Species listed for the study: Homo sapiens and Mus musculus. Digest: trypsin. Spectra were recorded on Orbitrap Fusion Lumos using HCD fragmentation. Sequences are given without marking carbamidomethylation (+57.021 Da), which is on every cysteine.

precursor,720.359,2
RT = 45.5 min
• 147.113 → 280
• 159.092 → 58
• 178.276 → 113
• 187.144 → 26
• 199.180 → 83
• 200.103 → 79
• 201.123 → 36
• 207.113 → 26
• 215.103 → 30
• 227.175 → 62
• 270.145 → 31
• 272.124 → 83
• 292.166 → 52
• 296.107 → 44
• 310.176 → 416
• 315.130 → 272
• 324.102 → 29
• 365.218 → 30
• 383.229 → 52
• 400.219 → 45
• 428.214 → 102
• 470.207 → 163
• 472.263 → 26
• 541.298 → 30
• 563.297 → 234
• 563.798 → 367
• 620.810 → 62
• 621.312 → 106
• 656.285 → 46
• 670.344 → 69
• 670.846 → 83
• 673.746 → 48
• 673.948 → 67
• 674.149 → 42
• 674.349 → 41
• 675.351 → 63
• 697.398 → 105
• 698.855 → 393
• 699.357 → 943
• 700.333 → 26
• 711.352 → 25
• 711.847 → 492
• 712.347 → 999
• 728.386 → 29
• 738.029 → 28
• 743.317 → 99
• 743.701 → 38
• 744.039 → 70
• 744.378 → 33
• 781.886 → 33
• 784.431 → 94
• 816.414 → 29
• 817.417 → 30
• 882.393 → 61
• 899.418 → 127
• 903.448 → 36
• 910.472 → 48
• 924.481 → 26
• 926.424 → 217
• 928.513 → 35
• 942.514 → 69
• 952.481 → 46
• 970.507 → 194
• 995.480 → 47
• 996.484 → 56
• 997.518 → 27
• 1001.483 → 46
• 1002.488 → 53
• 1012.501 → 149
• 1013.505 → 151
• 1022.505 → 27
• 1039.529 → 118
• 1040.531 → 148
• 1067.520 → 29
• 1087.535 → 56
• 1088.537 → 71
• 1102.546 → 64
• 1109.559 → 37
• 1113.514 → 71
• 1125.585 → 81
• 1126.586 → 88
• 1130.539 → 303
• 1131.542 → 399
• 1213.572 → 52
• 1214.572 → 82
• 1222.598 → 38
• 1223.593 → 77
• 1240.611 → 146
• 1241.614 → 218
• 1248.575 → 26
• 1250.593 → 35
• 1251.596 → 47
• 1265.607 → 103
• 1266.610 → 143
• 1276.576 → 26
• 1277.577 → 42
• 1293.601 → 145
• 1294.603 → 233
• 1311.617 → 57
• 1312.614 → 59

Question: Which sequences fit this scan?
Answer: [Carbamyl]-GVDLLRSWCYK 85%

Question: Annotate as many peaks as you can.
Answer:
  147.113 y1
  159.092 W immonium
  200.103 b2
  292.166 y2-18
  310.176 y2
  315.130 b3
  400.219 a4
  428.214 b4
  470.207 y3
  541.298 b5
  563.297 y8^2
  620.810 y9^2
  656.285 y4
  670.344 y10^2
  670.846 y10^2 iso1
  697.398 b6
  711.352 precursor-18^2
  711.847 precursor-17^2
  743.317 y5
  784.431 b7
  882.393 y6-17
  899.418 y6
  942.514 a8
  970.507 b8
  995.480 y7-17
  996.484 y7-17 iso1
  1012.501 y7
  1013.505 y7 iso1
  1102.546 a9
  1113.514 b9-17
  1125.585 y8
  1126.586 y8 iso1
  1130.539 b9
  1131.542 b9 iso1
  1222.598 y9-18
  1223.593 y9-17
  1240.611 y9
  1241.614 y9 iso1
  1265.607 a10
  1266.610 a10 iso1
  1276.576 b10-17
  1293.601 b10

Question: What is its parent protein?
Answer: Tubulin monoglutamylase TTLL4 (TTLL4, Q14679, Homo sapiens), residues 1063 to 1073.

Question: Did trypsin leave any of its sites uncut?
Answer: After R6; 1 in total.